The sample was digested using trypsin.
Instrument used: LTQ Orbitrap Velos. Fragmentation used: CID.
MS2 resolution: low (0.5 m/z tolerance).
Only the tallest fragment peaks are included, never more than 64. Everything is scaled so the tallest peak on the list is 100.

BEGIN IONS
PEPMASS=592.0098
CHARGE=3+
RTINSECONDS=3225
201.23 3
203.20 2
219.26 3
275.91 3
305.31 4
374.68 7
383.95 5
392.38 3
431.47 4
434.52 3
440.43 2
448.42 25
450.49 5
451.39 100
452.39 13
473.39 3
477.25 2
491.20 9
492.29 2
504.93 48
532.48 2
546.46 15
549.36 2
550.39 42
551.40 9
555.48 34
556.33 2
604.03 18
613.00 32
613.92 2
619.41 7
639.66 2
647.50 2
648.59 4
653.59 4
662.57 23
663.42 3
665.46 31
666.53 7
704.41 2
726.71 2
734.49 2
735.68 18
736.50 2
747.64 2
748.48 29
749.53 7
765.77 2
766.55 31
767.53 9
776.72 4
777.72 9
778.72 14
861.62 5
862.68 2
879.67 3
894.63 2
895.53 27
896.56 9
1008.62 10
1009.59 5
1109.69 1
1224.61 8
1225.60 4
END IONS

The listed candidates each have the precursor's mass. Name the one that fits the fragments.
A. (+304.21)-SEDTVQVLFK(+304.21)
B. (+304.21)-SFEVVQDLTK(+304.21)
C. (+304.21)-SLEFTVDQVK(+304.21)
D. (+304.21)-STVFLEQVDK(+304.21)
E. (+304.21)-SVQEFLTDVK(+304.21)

Result: E, (+304.21)-SVQEFLTDVK(+304.21).

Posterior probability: 0.99
Fragment matches: 451.39: y1; 504.93: b6++; 550.39: y2; 555.48: b7++; 613.00: b8++; 766.55: y4; 665.46: y3; 748.48: b4; 895.53: b5; 448.42: b5++; 662.57: b9++; 604.03: b8-H2O++; 546.46: b7-H2O++; 452.39: y1 M+1; 1008.62: b6; 896.56: b5 M+1; 767.53: y4 M+1; 551.40: y2 M+1; 1224.61: b8; 619.41: b3; 666.53: y3 M+1; 861.62: y5-H2O; 383.95: y4++; 653.59: b9-H2O++; 1225.60: b8 M+1; 431.47: y5-H2O++; 879.67: y5; 392.38: b1; 275.91: y2++; 473.39: b2-H2O; 532.48: y2-H2O; 862.68: y5-H2O M+1; 1109.69: b7